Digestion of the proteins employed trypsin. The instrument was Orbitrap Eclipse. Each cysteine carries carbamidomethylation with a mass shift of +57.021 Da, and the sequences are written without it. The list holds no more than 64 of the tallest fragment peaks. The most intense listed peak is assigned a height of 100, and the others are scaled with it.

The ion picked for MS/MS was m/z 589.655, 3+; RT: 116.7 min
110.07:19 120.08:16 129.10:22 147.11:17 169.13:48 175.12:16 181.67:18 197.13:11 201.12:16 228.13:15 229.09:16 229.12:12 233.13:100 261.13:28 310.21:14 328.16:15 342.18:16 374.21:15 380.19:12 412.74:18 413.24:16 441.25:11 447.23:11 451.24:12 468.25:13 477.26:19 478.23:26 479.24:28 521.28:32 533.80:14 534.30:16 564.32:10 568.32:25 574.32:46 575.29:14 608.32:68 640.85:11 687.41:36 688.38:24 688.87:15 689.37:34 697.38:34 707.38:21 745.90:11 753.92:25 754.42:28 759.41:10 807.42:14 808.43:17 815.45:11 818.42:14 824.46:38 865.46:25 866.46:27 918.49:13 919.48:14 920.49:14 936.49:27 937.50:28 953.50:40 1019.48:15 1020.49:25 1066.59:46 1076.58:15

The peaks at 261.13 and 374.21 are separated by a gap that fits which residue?
The interval measures 113.08 and matches leucine or isoleucine (L/I), residue mass 113.08.

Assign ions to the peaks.
110.07 -> imm H | 129.10 -> y1-H2O | 147.11 -> y1 | 197.13 -> b2-CH4SO | 228.13 -> internal LN | 229.09 -> internal NN | 233.13 -> a2 | 261.13 -> b2 | 310.21 -> b3-CH4SO | 328.16 -> internal NNV | 342.18 -> internal LNN | 374.21 -> b3 | 380.19 -> internal LEH | 412.74 -> y7^2 | 441.25 -> internal LNNV | 468.25 -> y8-H2O^2 | 477.26 -> y8^2 | 533.80 -> y9^2 | 534.30 -> y9^2 isotope | 568.32 -> parent-CH4SO^3 | 574.32 -> y5 | 687.41 -> y6 | 688.87 -> y12-NH3^2 | 697.38 -> y12^2 | 753.92 -> y13^2 | 754.42 -> y13^2 isotope | 824.46 -> y7 | 953.50 -> y8 | 1066.59 -> y9

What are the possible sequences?
M(+15.99)LLNNVLEHLAENLK
P(correct): 99%

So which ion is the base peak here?
m/z 233.13 = a2; the first 2 residues (ML), charge 1+, minus CO.

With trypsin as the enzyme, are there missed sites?
It has none.

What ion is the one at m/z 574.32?
The signal at m/z 574.32 is annotated y5: the last 5 residues (AENLK), charge 1+.

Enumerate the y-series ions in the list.
y1, y5, y6, y7, y8, y9, y12 and y13.